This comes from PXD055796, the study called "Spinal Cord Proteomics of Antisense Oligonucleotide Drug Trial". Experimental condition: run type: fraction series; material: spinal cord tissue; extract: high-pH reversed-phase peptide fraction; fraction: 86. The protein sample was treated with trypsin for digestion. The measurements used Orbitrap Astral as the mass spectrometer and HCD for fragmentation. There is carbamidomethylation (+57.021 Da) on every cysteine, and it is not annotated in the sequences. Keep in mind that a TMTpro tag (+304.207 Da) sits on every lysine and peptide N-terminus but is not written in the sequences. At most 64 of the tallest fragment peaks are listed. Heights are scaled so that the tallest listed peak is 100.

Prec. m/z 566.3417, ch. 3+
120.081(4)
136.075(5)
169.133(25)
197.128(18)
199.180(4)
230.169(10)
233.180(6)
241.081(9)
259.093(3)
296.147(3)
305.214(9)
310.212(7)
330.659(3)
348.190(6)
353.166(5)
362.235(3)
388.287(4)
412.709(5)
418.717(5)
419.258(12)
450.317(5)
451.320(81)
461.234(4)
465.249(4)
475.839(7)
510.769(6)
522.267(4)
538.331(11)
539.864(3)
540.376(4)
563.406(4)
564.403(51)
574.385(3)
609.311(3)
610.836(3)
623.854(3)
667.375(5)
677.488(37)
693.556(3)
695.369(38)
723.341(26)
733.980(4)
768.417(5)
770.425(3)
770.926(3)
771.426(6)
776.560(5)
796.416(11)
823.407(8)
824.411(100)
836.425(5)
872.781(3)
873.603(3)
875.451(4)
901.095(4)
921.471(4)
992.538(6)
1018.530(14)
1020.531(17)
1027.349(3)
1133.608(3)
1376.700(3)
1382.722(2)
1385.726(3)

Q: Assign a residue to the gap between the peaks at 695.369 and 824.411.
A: The gap is 129.042, which matches glutamate (E), residue mass 129.043.

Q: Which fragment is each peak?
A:
* 451.320 = y1 +K
* 564.403 = y2 +L
* 677.488 = y3 +L
* 776.560 = y4 +V
* 873.603 = y5 +P
* 362.235 = b1 +G
* 419.258 = b2 +G
* 695.369 = b4 +FE
* 824.411 = b5 +E
* 921.471 = b6 +P
* 1020.531 = b7 +V
* 1133.608 = b8 +L
* 538.331 = a3
* 667.375 = a4
* 796.416 = a5
* 992.538 = a7
* 169.133 = internal PV-CO
* 197.128 = internal PV
* 241.081 = internal EE-H2O
* 259.093 = internal EE
* 310.212 = internal PVL
* 120.081 = imm. F
* 305.214 = intact tag

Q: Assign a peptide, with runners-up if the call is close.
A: GGFEEPVLLK - high

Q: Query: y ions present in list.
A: y1, y2, y3, y4 and y5.

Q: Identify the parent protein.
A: Deoxynucleoside triphosphate triphosphohydrolase SAMHD1 (SAMHD1, Q9Y3Z3), residues 57 to 66.

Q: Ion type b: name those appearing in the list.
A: b1, b2, b4, b5, b6, b7 and b8.

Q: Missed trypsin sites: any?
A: Count: 0.